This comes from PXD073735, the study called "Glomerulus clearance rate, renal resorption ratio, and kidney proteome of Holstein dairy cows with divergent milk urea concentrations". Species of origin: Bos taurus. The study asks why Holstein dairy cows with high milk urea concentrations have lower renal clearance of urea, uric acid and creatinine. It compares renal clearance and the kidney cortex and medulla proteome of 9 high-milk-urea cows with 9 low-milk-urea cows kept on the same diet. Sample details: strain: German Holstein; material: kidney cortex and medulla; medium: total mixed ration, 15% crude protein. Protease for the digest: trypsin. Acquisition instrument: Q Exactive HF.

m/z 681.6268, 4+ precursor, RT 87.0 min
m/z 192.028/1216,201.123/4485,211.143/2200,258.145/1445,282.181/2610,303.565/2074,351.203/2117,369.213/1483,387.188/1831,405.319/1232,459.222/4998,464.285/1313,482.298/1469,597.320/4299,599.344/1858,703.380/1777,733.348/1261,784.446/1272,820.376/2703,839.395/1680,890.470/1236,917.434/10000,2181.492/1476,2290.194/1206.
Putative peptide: SILSVLNGLTVPIASIDIPSGWDVEK
Reliability: 0.60
Observed mass: 2722.478 Da
Ions assigned:
733.35,y6
820.38,y7
917.43,y8
459.22,y8²⁺
201.12,b2
784.45,b8
258.15,y2-H2O
482.30,b5-H2O
211.14,int(PI)
282.18,int(PIA)
369.21,int(PIAS)
387.19,int(ASID)
597.32,int(PIASID)